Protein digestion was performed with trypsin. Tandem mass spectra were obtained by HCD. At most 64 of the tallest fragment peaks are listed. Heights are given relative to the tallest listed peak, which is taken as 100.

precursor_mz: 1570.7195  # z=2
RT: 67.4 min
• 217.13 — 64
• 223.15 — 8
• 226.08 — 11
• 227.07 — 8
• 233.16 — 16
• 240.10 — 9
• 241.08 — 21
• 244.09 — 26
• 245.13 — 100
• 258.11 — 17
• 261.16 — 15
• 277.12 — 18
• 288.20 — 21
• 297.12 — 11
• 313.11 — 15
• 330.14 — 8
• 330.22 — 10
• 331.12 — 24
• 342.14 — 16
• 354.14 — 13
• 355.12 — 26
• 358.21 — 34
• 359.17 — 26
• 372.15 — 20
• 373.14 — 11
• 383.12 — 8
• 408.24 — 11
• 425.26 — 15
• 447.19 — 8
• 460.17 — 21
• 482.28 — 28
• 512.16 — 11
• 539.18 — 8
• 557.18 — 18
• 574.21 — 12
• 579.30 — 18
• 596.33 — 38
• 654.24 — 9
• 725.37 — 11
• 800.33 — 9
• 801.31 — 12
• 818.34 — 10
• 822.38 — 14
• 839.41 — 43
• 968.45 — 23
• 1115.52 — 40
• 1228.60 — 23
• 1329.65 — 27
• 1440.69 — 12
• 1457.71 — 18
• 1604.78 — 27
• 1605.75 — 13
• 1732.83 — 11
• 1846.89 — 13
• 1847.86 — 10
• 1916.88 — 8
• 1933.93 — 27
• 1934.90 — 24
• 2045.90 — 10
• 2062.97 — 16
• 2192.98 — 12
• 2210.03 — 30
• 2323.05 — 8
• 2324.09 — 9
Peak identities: internal PF-CO at 217.13; internal FI-CO at 233.16; internal QE-H2O at 240.10; internal DQ at 244.09; internal PF at 245.13; internal QE at 258.11; internal FI at 261.16; internal FE at 277.12; y2 at 288.20; b3-H2O at 313.11; internal SNQ at 330.14; b3 at 331.12; internal QEN-H2O at 354.14; internal DQE-H2O at 355.12; internal PFI at 358.21; internal NPF at 359.17; internal QEN at 372.15; internal DQE at 373.14; y3-NH3 at 408.24; y3 at 425.26; b4 at 460.17; y4 at 482.28; b5-NH3 at 557.18; b5 at 574.21; y5-NH3 at 579.30; y5 at 596.33; b6-NH3 at 654.24; y6 at 725.37; b7-H2O at 800.33; b7-NH3 at 801.31; b7 at 818.34; y7-NH3 at 822.38; y7 at 839.41; y8 at 968.45; y9 at 1115.52; y10 at 1228.60; y11 at 1329.65; y12-NH3 at 1440.69; y12 at 1457.71; y13 at 1604.78; y14 at 1732.83; y15 at 1846.89; y16-NH3 at 1916.88; y16 at 1933.93; y17-NH3 at 2045.90; y17 at 2062.97; y18-NH3 at 2192.98; y18 at 2210.03
Candidate sequences:
- SDQENPFIFESNQFQTLFENENGHIR (prob. 99%)
Mods: none; Chemical formula: C138H198N38O47; Monoisotopic mass: 3139.4272 Da; Error: -0.9 ppm; Matched intensity: 85%; Cleavages seen: 21 of 25; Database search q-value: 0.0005; Residues the ladder does not order: S1-Q3, P6-F7, I25-R26